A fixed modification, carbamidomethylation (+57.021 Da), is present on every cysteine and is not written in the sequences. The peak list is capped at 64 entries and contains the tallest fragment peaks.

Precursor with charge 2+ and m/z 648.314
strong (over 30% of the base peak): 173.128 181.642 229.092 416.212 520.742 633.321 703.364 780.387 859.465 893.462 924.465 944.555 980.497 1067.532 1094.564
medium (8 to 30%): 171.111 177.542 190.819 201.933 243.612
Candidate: NNSSLFTEEVR (99%)
Modified residues: none | Molecular formula: C54H86N16O21 | Theoretical neutral mass: 1294.6153 Da | Explained intensity: 43% | Bonds covered: 5 of 10 | Protein match: Protein LDB19 (LDB19, Q12502) | Location: 464-474 | Taxon: Saccharomyces cerevisiae | Precursor neutral mass: 1294.613 Da | Residues whose order the peaks leave open: T7-R11
Fragment matches:
mz,ion
229.092,b2
633.321,y5
780.387,y6
893.462,y7
980.497,y8
1067.532,y9

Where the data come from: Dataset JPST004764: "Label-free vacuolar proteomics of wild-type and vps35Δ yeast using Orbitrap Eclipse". The sample comes from Saccharomyces cerevisiae. Sample conditions: strain: BY4741; material: isolated vacuoles; genotype: wild type; time: stationary phase. Digestion was done with trypsin. Measured on Orbitrap Eclipse (HCD).